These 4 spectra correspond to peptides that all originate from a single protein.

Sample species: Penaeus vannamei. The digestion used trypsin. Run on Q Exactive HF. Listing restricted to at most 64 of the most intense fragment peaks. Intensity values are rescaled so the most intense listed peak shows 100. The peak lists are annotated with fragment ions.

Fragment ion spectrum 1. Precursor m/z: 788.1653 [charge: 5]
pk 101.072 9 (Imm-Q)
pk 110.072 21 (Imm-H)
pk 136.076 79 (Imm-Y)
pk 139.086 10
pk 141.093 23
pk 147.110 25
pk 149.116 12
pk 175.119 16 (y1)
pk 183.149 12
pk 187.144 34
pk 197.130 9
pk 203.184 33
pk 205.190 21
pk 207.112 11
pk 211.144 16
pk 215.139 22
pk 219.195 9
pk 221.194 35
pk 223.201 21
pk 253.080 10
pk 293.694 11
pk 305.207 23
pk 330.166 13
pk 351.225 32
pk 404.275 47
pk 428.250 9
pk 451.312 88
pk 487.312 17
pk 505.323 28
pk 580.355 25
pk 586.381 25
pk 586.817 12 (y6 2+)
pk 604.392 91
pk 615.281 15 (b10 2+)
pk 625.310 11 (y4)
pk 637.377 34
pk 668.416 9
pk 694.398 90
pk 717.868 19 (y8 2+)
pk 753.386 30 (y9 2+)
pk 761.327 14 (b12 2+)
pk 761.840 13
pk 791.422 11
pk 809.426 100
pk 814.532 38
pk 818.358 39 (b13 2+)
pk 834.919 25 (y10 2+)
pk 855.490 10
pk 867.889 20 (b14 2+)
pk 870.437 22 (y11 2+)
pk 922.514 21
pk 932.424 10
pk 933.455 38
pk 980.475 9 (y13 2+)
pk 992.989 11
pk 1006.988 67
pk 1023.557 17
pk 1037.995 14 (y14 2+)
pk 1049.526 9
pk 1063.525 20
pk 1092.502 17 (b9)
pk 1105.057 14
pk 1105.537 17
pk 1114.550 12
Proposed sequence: NDRDDYVTIHYENVQDGYAYAFDK[iTRAQ8plex]DTYWR (confidence 0.99)

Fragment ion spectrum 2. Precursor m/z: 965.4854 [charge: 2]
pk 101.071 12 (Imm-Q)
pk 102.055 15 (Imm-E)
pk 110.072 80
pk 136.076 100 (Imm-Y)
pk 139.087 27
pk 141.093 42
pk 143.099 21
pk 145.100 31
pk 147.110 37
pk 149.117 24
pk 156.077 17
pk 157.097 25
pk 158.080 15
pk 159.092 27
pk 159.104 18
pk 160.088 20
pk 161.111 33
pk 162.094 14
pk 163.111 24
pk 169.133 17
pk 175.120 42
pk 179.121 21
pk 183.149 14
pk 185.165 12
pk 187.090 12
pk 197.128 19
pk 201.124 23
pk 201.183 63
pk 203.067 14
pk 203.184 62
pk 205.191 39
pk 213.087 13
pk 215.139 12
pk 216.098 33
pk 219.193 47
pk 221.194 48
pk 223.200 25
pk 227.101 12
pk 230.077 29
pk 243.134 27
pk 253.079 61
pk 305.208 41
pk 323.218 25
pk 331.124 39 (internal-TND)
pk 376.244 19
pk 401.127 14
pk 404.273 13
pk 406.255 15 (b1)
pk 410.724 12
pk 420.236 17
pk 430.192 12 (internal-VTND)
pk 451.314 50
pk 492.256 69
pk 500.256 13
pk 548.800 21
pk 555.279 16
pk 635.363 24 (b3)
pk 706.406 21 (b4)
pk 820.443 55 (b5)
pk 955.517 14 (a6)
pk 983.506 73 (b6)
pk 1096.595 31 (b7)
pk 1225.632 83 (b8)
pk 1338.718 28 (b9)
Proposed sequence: [iTRAQ8plex]-TTQANYLEIVTNDSG (confidence 0.99)

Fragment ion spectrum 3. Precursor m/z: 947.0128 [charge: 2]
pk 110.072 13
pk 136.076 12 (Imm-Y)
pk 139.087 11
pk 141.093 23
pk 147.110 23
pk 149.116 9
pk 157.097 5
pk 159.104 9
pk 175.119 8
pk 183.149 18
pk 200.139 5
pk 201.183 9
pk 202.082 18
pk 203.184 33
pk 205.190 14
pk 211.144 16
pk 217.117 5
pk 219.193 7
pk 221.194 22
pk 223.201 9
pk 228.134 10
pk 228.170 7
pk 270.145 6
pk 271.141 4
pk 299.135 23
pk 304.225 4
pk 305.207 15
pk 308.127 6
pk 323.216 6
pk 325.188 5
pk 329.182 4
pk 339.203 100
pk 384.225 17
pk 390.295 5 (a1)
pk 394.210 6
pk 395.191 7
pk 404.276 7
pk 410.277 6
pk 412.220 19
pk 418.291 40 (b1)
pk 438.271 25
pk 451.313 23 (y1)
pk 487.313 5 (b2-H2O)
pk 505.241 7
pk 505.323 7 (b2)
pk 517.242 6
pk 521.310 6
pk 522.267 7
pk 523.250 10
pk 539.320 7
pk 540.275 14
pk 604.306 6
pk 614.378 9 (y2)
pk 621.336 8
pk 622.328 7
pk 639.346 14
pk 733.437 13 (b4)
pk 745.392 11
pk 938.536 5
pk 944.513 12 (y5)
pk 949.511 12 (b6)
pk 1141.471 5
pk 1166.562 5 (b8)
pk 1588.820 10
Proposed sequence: [iTRAQ8plex]-LSLDTN[Deamidated]GC[Carbamidomethyl]IYK[iTRAQ8plex] (confidence 0.98)

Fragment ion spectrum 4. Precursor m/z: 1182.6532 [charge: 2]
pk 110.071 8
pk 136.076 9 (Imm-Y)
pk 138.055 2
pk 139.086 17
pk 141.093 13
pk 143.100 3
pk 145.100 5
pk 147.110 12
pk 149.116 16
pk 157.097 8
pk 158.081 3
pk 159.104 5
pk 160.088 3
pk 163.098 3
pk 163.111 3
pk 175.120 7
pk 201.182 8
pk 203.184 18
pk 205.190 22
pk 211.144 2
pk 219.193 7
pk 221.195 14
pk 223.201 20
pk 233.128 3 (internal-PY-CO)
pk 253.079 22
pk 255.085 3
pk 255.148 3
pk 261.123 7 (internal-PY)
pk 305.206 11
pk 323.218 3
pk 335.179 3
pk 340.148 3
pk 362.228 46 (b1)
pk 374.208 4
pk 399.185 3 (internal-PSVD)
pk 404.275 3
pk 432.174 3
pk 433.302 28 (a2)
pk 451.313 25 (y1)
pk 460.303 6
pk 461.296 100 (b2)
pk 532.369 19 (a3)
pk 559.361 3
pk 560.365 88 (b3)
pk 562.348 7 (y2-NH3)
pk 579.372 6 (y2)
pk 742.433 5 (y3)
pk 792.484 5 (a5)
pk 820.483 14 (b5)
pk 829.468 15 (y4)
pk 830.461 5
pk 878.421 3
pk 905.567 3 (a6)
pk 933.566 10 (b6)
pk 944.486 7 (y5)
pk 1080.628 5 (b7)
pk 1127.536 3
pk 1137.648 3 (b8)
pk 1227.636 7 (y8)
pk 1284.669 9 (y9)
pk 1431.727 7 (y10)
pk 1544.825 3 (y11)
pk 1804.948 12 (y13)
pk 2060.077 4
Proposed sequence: [iTRAQ8plex]-GVVPYIFGPSVDSYQK[iTRAQ8plex] (confidence 0.99)

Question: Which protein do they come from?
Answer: Metalloendopeptidase (C7M84_020532, A0A3R7QAF3).

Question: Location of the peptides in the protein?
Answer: GVVPYIFGPSVDSYQK (71-86), TTQANYLEIVTNDSG (108-122), LSLDTNGCIYK (136-146), NDRDDYVTIHYENVQDGYAYAFDKDTYWR (166-194).

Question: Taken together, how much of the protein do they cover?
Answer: Sequence coverage: 71/261 residues, 27%.